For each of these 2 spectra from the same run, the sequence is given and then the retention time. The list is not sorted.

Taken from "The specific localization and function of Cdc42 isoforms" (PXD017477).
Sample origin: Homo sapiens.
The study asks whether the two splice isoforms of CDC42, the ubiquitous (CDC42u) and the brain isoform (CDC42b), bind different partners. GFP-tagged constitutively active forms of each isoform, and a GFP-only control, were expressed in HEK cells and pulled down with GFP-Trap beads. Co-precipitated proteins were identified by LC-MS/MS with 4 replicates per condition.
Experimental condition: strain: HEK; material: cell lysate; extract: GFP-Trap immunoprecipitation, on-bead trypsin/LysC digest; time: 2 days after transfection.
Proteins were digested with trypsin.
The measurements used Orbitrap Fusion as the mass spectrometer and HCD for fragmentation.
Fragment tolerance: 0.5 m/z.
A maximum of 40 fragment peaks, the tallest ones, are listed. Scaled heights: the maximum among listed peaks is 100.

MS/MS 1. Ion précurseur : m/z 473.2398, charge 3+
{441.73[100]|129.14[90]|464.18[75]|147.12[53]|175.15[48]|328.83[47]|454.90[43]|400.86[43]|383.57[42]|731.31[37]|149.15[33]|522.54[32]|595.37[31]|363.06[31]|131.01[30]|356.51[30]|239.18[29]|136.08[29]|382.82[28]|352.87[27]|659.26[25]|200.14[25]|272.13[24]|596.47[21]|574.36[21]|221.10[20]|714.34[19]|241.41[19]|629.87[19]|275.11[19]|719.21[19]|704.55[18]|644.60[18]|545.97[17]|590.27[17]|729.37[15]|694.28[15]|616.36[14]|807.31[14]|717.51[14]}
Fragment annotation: y_1 (175.15); y_4 (464.18); y_5 (595.37); y_6 (694.28); y_10++ (590.27); y_11++ (659.26); b_2 (239.18); b_6++ (363.06); b_2-H2O (221.10)
Top candidate: THKDKNVMMSAR, firm
Elution time: 14.0 minutes

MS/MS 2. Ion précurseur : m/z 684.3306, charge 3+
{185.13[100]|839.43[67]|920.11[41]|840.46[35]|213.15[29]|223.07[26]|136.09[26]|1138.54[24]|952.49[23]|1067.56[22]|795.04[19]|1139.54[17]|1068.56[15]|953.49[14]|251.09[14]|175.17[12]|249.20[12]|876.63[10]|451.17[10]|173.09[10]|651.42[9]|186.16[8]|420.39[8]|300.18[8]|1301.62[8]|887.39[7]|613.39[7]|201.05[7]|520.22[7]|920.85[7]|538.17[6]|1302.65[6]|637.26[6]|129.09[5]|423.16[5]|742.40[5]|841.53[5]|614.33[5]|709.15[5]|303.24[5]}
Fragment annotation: y_1 (175.17); y_2 (303.24); y_4 (613.39); y_5 (742.40); y_6 (839.43); y_6++ (420.39); y_7 (952.49); y_8 (1067.56); y_9 (1138.54); y_10 (1301.62); y_11++ (709.15); y_13++ (795.04); y_14++ (876.63); y_15++ (920.11); b_2 (213.15); b_3 (300.18); b_5 (520.22); a_2 (185.13); y_10++ or y_16+++ (651.42); imm. Y (136.09); y_6 iso1 (840.46); y_7 iso1 (953.49); y_8 iso1 (1068.56); y_9 iso1 (1139.54); y_10 iso1 (1302.65)
Top candidate: VISYGDDYADLPEYFKR, firm
Elution time: 68.8 minutes